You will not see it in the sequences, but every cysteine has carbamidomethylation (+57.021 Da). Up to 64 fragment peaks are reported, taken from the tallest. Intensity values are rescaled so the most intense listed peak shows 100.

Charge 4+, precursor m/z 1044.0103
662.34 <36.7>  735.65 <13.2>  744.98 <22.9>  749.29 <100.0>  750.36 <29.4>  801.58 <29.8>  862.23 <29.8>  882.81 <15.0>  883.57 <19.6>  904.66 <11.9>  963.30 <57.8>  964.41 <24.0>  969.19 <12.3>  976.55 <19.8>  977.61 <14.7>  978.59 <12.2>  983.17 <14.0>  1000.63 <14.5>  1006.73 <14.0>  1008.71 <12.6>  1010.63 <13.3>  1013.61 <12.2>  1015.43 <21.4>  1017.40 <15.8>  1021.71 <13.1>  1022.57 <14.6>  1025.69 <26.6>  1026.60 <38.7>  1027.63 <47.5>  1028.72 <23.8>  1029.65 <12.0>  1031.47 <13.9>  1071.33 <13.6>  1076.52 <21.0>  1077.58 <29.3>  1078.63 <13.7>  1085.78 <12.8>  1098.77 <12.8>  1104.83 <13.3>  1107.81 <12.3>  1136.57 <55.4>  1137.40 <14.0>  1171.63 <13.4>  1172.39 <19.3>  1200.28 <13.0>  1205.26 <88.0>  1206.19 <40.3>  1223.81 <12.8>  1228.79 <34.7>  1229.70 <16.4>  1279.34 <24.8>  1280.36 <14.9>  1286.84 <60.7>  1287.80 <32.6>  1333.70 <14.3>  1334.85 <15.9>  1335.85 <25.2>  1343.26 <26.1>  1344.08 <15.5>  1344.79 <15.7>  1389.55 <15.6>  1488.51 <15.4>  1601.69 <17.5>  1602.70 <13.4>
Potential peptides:
1) AIENLTGGGYTPSAGVIYPTLDFLQDQQFITISDEEGGR [0.90]
Modifications: none | Elemental formula: C185H282N46O64 | Precursor mass error: -2.5 ppm | Share of listed intensity explained: 40% | Backbone bonds with an ion: 10 of 38
Fragment matches:
y6	662.34
y7	749.29
y7 iso1	750.36
y8 or y15²⁺	862.23
y9	963.30
y9 iso1	964.41
b10	976.55
b10 iso1	977.61
y10	1076.52
b11	1077.58
b11 iso1	1078.63
y21²⁺	1205.26
y22²⁺	1286.84
y23²⁺	1343.26
b15	1389.55
b17	1601.69
b17 iso1	1602.70

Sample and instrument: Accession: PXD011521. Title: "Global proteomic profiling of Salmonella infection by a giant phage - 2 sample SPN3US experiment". Proteins were digested with trypsin. The instrument in this experiment was LTQ Orbitrap Velos. Expect fragment mass errors of up to 0.5 m/z.